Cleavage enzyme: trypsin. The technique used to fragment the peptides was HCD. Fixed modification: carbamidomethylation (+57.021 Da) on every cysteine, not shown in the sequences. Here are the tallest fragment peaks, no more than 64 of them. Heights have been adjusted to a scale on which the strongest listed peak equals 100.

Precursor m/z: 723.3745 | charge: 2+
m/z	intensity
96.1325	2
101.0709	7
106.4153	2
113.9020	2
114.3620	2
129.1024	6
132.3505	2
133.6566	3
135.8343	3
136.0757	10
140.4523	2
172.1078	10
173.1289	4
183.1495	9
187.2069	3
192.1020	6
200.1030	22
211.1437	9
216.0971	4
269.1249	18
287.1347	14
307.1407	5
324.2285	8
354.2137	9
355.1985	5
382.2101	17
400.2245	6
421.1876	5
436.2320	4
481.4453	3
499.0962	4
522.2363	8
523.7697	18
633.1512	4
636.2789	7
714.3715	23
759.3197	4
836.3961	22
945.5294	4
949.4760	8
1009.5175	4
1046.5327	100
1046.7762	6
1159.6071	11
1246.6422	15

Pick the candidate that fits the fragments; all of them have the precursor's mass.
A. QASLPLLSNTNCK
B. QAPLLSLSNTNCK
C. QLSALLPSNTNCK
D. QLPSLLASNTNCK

Result: A, QASLPLLSNTNCK.

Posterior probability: 0.99
What each peak is: 1046.5327 y(9), 714.3715 precursor-H2O++, 200.1030 b(2), 836.3961 y(7), 269.1249 b(3)-H2O, 523.7697 y(9)++, 382.2101 b(4)-H2O, 1246.6422 y(11), 287.1347 b(3), 1159.6071 y(10), 172.1078 a(2), 211.1437 int. LP, 183.1495 int. LP-CO, 324.2285 int. LPL, 522.2363 y(4), 949.4760 y(8), 636.2789 y(5), 101.0709 a(1), 400.2245 b(4), 129.1024 y(1)-H2O, 421.1876 y(3), 307.1407 y(2), 216.0971 int. NT